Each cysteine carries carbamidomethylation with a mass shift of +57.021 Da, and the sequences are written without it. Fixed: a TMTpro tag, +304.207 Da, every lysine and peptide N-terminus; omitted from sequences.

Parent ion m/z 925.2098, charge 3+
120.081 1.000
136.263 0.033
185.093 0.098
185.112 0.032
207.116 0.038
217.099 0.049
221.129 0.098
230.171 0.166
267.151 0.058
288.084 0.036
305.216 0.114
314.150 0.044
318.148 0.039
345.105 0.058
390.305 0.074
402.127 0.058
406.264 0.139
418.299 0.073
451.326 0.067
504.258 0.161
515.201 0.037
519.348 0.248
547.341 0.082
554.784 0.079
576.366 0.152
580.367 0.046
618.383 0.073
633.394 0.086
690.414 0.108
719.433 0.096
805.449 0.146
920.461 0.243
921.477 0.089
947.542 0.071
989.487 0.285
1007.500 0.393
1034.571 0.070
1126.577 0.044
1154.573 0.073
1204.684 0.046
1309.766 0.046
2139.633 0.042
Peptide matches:
* IEATLDSLGISDELKEK: near certain
PTMs: only the fixed ones
Theoretical neutral mass: 2772.5942 Da
Intensity explained: 21%
Protein match: Tyrosine-protein kinase receptor TYRO3 (Tyro3, P55144)
Location: 481-497
Species: Mus musculus
Peaks accounted for:
whole tag 305.216
a1 390.305
b1 418.299
y1 451.326
a2 519.348
b2 547.341
y2 580.367
b3 618.383
b4 719.433
b6 947.542
b7 1034.571
b9 1204.684

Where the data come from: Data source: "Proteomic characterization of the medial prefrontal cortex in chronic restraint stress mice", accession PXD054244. The sample was taken from Mus musculus. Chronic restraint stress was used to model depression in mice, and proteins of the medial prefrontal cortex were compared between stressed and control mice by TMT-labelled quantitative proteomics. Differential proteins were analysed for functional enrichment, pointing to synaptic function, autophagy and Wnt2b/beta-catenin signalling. Digestion was done with trypsin. Run on Orbitrap Fusion Lumos.